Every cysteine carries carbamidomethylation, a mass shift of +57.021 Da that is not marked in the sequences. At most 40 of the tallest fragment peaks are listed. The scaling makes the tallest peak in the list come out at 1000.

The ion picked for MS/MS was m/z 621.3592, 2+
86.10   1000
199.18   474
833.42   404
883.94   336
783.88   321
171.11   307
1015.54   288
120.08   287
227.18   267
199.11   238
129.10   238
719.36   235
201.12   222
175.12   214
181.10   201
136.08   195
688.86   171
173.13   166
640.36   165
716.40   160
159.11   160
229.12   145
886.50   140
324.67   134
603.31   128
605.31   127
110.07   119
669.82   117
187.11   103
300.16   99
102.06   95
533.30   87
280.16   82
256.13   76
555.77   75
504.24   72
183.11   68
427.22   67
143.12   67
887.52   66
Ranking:
1. ILEGLLVEAER, 99%
Modified residues: none
Molecular formula: C55H96N14O18
Theoretical neutral mass: 1240.7027 Da
Precursor error: +0.9 ppm
Matched intensity: 37%
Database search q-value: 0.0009
Taxon: Frankia alni
Observed mass: 1240.704 Da
Order not fixed by the main ion series: G4-L5, E8-E10
Peak labels: [(175.12, "y1"), (504.24, "y4"), (603.31, "y5"), (716.40, "y6"), (886.50, "y8"), (1015.54, "y9"), (227.18, "b2"), (199.18, "a2"), (300.16, "internal-LEG"), (86.10, "Imm-L/I"), (102.06, "Imm-E")]

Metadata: Taxonomy: Frankia alni. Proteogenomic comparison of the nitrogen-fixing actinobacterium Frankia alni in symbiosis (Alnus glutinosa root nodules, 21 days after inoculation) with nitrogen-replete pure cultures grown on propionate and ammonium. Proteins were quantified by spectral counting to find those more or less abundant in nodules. Recorded for this sample: strain: ACN14a. Peptides were generated by digestion with trypsin. These spectra were measured on Q Exactive HF.